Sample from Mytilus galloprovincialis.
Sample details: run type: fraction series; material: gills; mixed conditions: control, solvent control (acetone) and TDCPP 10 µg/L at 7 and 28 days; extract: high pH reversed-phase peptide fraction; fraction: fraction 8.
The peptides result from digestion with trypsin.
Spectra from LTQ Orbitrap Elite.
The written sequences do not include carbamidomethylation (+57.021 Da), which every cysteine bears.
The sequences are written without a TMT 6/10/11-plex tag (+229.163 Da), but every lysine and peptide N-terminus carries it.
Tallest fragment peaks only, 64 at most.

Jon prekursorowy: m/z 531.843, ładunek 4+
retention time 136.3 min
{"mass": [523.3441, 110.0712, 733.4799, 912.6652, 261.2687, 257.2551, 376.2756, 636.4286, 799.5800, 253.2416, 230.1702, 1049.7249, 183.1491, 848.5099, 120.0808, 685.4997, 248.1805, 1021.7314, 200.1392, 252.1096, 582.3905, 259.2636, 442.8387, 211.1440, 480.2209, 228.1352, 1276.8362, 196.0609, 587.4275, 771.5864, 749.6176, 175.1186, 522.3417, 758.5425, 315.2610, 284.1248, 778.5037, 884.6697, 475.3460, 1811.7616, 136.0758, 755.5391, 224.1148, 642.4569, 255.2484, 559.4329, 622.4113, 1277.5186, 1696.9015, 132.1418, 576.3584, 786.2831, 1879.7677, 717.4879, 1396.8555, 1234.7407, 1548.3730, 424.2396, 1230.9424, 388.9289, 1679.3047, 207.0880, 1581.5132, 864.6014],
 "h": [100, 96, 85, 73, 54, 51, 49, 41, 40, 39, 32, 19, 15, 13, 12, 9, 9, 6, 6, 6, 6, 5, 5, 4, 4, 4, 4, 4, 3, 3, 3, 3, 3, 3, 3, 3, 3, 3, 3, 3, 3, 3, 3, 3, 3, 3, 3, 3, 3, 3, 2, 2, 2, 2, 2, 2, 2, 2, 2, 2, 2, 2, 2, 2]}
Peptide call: KVLLHNIDPLFK [confident]
Modifications: only the fixed ones
Molecular formula: C93[13C]12H173N20[15N]3O22
Intensity explained: 71%
Backbone bonds with an ion: 10 of 11
Organism: Mytilus galloprovincialis
Order taken from the database: V2-L3
Labelled peaks:
110.0712,imm(H)
120.0808,imm(F)
183.1491,internal-PL-CO
200.1392,internal-NI-CO
211.1440,internal-PL
224.1148,internal-HN-CO
228.1352,internal-NI
230.1702,whole tag
252.1096,internal-HN
376.2756,y1+
480.2209,internal-HNID
523.3441,y2+
559.4329,a1+
582.3905,b6++
587.4275,b1+
636.4286,y3+
733.4799,y4+
771.5864,a3+
799.5800,b3+
848.5099,y5+
884.6697,a4+
912.6652,b4+
1021.7314,a5+
1049.7249,b5+